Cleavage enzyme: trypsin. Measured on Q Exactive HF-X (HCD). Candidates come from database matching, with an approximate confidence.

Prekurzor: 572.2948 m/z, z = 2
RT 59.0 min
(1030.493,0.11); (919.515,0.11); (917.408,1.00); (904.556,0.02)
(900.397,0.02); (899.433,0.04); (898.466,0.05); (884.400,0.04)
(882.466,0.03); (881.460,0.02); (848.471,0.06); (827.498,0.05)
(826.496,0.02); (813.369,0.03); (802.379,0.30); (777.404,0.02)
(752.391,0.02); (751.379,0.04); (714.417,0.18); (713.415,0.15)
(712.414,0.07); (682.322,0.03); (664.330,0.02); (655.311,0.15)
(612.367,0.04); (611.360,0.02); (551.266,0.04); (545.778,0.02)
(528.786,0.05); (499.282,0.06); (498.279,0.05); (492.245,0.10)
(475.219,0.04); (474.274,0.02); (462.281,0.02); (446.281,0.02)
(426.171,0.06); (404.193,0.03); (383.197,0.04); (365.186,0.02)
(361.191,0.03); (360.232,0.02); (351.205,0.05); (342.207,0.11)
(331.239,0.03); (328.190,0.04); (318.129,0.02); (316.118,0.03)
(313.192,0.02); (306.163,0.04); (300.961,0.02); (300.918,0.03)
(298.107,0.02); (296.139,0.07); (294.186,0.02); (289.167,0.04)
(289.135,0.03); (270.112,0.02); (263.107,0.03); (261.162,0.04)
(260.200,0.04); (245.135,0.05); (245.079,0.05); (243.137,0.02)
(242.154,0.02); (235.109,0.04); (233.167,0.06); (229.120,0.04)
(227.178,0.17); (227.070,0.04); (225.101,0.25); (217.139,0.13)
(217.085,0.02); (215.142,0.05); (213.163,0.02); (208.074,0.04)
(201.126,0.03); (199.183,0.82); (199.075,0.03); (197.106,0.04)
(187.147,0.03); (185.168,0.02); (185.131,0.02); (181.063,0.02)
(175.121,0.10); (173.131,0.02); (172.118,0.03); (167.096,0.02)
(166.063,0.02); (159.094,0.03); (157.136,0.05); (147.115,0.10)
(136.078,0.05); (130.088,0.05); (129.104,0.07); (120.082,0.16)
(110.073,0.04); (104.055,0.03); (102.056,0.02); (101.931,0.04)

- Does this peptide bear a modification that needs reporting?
  The answer is no.

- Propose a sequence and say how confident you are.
  LIDFYWMR
Conf.: 99%

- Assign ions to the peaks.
  y(6) = 917.408; a(2) = 199.183; y(5) = 802.379; b(2) = 227.178; imm F = 120.082; y(4) = 655.311; b(3) = 342.207; y(7) = 1030.493; y(3) = 492.245; y(1) = 175.121; internal DFY = 426.171; imm Y = 136.078; y(2) = 306.163; internal ID = 229.120; internal DF-28 = 235.109; y(3)-17 = 475.219; imm M = 104.055; y(2)-17 = 289.135; imm W = 159.094; internal ID-28 = 201.126; internal DF = 263.107; internal WM = 318.129
Apparently also in the isolation window: EDAITLFGFK, charge 2, m/z 570.81; its peaks: y(1) = 147.115; b(2) = 245.079; y(2) = 294.186; b(3) = 316.118; y(3) = 351.205; y(4) = 498.279; y(5) = 611.360; y(6) = 712.414